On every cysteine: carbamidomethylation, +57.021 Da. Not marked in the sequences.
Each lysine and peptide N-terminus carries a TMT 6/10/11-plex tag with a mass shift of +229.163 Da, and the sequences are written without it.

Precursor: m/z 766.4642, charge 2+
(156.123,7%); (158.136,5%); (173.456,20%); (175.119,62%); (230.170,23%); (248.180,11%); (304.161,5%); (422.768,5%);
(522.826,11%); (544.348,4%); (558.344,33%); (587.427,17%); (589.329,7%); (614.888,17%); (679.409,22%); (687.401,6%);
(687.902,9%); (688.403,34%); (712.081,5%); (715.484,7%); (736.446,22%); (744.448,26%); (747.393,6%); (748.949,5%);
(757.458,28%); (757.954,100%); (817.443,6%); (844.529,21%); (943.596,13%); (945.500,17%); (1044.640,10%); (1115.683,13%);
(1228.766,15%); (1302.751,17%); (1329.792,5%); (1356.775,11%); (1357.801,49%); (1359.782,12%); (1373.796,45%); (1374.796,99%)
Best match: KQEVTAIER, high, 99%
Modified residues: only the fixed ones
Chemical formula: C61[13C]8H120N16[15N]2O20
Theoretical neutral mass: 1530.9135 Da
Mass error: +0.2 ppm
Intensity explained: 62%
Cleavages seen: 8 of 8
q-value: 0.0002
Source protein: Protein FAM114A2 (FAM114A2, Q9NRY5)
Residues: 405-413
Protein's organism: Homo sapiens
Neutral mass: 1530.914 Da
Stretches of unproven order: none
Peaks accounted for:
(156.123,7%) (none); (158.136,5%) (none); (173.456,20%) (none); (175.119,62%) (y1); (230.170,23%) (intact tag); (248.180,11%) (none); (304.161,5%) (y2); (422.768,5%) (none);
(522.826,11%) (b5++); (544.348,4%) (none); (558.344,33%) (b6++); (587.427,17%) (b1); (589.329,7%) (y5); (614.888,17%) (b7++); (679.409,22%) (b8++); (687.401,6%) (none);
(687.902,9%) (none); (688.403,34%) (y6); (712.081,5%) (none); (715.484,7%) (b2); (736.446,22%) (none); (744.448,26%) (none); (747.393,6%) (none); (748.949,5%) (none);
(757.458,28%) (p-H2O++); (757.954,100%) (p-NH3++); (817.443,6%) (y7); (844.529,21%) (b3); (943.596,13%) (b4); (945.500,17%) (y8); (1044.640,10%) (b5); (1115.683,13%) (b6);
(1228.766,15%) (b7); (1302.751,17%) (none); (1329.792,5%) (none); (1356.775,11%) (none); (1357.801,49%) (b8); (1359.782,12%) (none); (1373.796,45%) (none); (1374.796,99%) (none)

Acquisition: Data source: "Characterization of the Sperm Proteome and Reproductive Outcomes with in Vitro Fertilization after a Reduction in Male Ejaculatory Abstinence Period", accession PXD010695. Biological source: Homo sapiens. The sample: material: sperm from semen; clinical group: normal. The proteins had been digested by trypsin. Fragmentation by HCD; spectra measured on Orbitrap Fusion.